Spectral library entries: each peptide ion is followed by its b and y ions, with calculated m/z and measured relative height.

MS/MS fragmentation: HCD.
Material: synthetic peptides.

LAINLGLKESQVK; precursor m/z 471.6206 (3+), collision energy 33
```
147.113;3701 = y1
185.128;7402 = b2
246.181;2000 = y2
298.213;100 = b3
359.708;400 = y6^2+
374.240;400 = y3
412.255;500 = b4
416.250;300 = y7^2+
444.761;2200 = y8^2+
461.272;2700 = y4
501.303;5098 = y9^2+
558.325;9702 = y10^2+
582.361;300 = b6
590.314;3401 = y5
614.867;10000 = y11^2+
650.385;9199 = y12^2+
718.409;3101 = y6
831.493;1500 = y7
888.515;7100 = y8
1001.599;2200 = y9
1115.642;1899 = y10
```

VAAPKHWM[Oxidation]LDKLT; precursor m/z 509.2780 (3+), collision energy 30
```
120.066;2900 = y1
171.113;10000 = b2
233.150;1000 = y2
234.152;100 = b5^2+
242.150;1600 = b3
339.203;200 = b4
361.245;1200 = y3
395.722;100 = b7^2+
461.739;600 = y7^2+
469.239;300 = b8^2+
525.781;800 = b9^2+
530.268;1100 = y8^2+
589.356;700 = y5
594.316;800 = y9^2+
604.357;300 = b6
642.842;8701 = y10^2+
647.342;1600 = b11^2+
678.361;7500 = y11^2+
703.884;700 = b12^2+
713.879;6099 = y12^2+
736.391;400 = y6
922.470;800 = y7
1059.529;800 = y8
1165.582;200 = b10
```

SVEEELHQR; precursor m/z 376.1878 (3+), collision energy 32
```
175.119;3999 = y1
187.108;2000 = b2
220.622;4500 = y3^2+
277.164;1899 = y4^2+
303.178;7100 = y2
341.685;700 = y5^2+
406.206;700 = y6^2+
440.236;10000 = y3
470.728;700 = y7^2+
553.320;4500 = y4
682.363;3999 = y5
811.406;1200 = y6
940.448;300 = y7
```

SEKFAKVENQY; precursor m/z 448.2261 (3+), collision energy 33
```
173.092;200 = b3^2+
182.081;10000 = y1
217.082;4099 = b2
310.140;200 = y2
345.177;1700 = b3
346.192;500 = b6^2+
395.727;800 = b7^2+
460.248;1500 = b8^2+
492.245;3201 = b4
499.751;300 = y8^2+
517.269;2000 = b9^2+
563.282;4600 = b5
581.299;500 = b10^2+
691.377;1100 = b6
780.389;300 = y6
790.446;500 = b7
```

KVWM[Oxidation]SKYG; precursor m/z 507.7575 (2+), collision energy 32
```
228.171;3447 = b2
239.103;9655 = y2
367.198;2069 = y3
388.710;690 = b6^2+
394.176;1034 = y6^2+
414.250;1723 = b3
454.230;4137 = y4
470.241;2759 = b7^2+
561.285;690 = b4
601.265;2759 = y5
648.317;5518 = b5
776.412;5518 = b6
787.344;10000 = y6
886.413;2759 = y7
```

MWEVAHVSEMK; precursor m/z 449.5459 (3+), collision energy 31
```
147.113;8286 = y1
278.153;10000 = y2
318.127;2715 = b2
365.681;3286 = y6^2+
401.200;3572 = y7^2+
450.734;3713 = y8^2+
494.228;6855 = y4
515.255;5142 = y9^2+
593.296;6714 = y5
608.295;6572 = y10^2+
730.355;5000 = y6
801.392;7715 = y7
900.461;7285 = y8
1029.503;2428 = y9
```

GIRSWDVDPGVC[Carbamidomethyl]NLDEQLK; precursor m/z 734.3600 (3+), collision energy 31
```
147.113;900 = y1
171.113;100 = b2
260.197;900 = y2
327.214;400 = b3
358.180;200 = b6^2+
388.255;700 = y3
407.714;200 = b7^2+
414.246;200 = b4
465.227;300 = b8^2+
510.245;600 = y8^2+
513.754;200 = b9^2+
517.298;1300 = y4
542.265;1100 = b10^2+
591.799;500 = b11^2+
632.325;2200 = y5
636.816;5298 = y11^2+
694.330;300 = y12^2+
715.352;4099 = b6
745.409;1300 = y6
785.378;200 = b14^2+
814.421;1700 = b7
859.452;2100 = y7
894.417;100 = y15^2+
929.448;10000 = b8
1019.483;4500 = y8
1083.522;3101 = b10
1118.551;400 = y9
1175.573;800 = y10
1182.590;800 = b11
1272.625;900 = y11
```

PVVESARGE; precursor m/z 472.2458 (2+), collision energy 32
```
197.128;3401 = b2
296.197;500 = b3
361.183;100 = y3
425.239;100 = b4
432.220;300 = y4
519.252;2000 = y5
648.295;3401 = y6
747.363;10000 = y7
846.432;2800 = y8
```

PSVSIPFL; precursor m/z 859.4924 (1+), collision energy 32
```
185.092;3020 = b2
279.170;1698 = y2
284.160;4717 = b3
371.193;10000 = b4
376.223;8682 = y3
484.277;2264 = b5
489.307;944 = y4
```

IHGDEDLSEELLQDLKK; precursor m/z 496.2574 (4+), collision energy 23
```
147.113;200 = y1
251.150;400 = b2
275.208;100 = y2
276.624;100 = b5^2+
316.192;100 = y5^2+
334.138;800 = b6^2+
372.734;400 = y6^2+
390.680;400 = b7^2+
401.559;1100 = y10^3+
423.199;200 = b4
429.276;500 = y7^2+
434.196;400 = b8^2+
439.254;500 = y11^3+
493.798;1600 = y8^2+
503.319;200 = y4
552.241;600 = b5
558.319;2700 = y9^2+
601.835;10000 = y10^2+
631.377;400 = y5
658.377;1100 = y11^2+
667.268;5200 = b6
715.891;300 = y12^2+
744.461;400 = y6
780.352;1100 = b7
857.545;200 = y7
867.384;100 = b8
986.588;100 = y8
```

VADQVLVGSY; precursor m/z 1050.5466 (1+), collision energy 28
```
171.113;400 = b2
182.081;200 = y1
269.113;200 = y2
286.140;900 = b3
326.135;800 = y3
414.198;6602 = b4
425.203;400 = y4
513.267;6401 = b5
538.287;1400 = y5
626.351;10000 = b6
637.356;400 = y6
725.419;2900 = b7
765.414;100 = y7
782.441;700 = b8
869.473;400 = b9
```

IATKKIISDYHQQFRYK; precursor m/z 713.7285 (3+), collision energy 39
```
147.113;3999 = y1
185.128;6665 = b2
286.176;1000 = b3
310.176;1166 = y2
466.277;1166 = y3
503.764;3999 = y7^2+
542.366;1166 = b5
585.296;2500 = y8^2+
613.346;3667 = y4
655.450;1500 = b6
686.326;2000 = y10^2+
741.404;6167 = y5
742.868;2000 = y11^2+
799.410;1333 = y12^2+
863.457;1833 = y13^2+
869.463;10000 = y6
1006.522;3167 = y7
1169.585;2834 = y8
1371.644;3667 = y10
1484.728;1666 = y11
```

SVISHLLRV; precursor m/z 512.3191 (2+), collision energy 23
```
187.108;3101 = b2
274.187;700 = y2
300.192;1400 = b3
319.211;1000 = y5^2+
362.727;2800 = y6^2+
387.224;600 = b4
387.271;1300 = y3
419.269;10000 = y7^2+
453.780;2900 = b8^2+
468.803;600 = y8^2+
500.355;1899 = y4
524.283;700 = b5
637.414;2200 = y5
724.446;5801 = y6
750.451;500 = b7
837.531;3899 = y7
```

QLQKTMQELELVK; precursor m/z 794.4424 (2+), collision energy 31
```
147.113;8398 = y1
242.150;3301 = b2
246.181;6401 = y2
359.265;3701 = y3
370.208;1899 = b3
488.308;1700 = y4
550.792;900 = b9^2+
601.392;1100 = y5
609.842;1899 = y10^2+
615.313;3501 = b10^2+
673.871;1899 = y11^2+
730.413;2800 = y12^2+
858.493;2400 = y7
989.534;4399 = y8
1090.581;10000 = y9
1218.676;5698 = y10
1346.735;2200 = y11
```